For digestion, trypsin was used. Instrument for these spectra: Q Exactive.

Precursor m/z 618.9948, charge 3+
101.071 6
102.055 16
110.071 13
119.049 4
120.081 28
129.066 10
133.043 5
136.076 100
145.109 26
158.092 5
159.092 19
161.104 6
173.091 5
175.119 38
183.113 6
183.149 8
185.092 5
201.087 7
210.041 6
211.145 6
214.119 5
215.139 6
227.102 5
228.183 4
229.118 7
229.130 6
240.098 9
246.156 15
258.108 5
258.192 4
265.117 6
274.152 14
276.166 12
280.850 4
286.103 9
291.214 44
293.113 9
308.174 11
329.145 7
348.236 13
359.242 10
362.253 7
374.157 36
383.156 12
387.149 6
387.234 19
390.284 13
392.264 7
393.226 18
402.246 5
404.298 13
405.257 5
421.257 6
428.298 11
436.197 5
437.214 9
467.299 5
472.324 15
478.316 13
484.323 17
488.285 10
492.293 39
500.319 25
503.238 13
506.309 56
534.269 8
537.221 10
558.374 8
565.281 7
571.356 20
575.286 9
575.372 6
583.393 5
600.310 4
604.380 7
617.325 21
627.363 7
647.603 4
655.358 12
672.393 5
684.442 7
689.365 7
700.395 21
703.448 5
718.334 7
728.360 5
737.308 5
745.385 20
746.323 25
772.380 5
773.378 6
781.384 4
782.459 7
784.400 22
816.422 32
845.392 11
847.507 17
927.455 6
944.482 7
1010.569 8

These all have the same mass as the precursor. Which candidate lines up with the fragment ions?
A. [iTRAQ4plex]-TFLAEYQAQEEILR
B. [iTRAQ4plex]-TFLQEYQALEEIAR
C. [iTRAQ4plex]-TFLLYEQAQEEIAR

(C)

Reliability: 99%
Interpreted peaks:
- y1, 175.119
- y3, 359.242
- y4, 488.285
- y5, 617.325
- y6, 745.385
- y7, 816.422
- y8, 944.482
- b1, 246.156
- b2, 393.226
- b3, 506.309
- b5, 782.459
- y1-17, 158.092
- y2-17, 229.130
- y6-17, 728.360
- y8-17, 927.455
- a3, 478.316
- int EQA, 329.145
- int QEE, 387.149
- immonium Q, 101.071
- immonium E, 102.055
- immonium F, 120.081
- immonium Y, 136.076
- tag ion, 145.109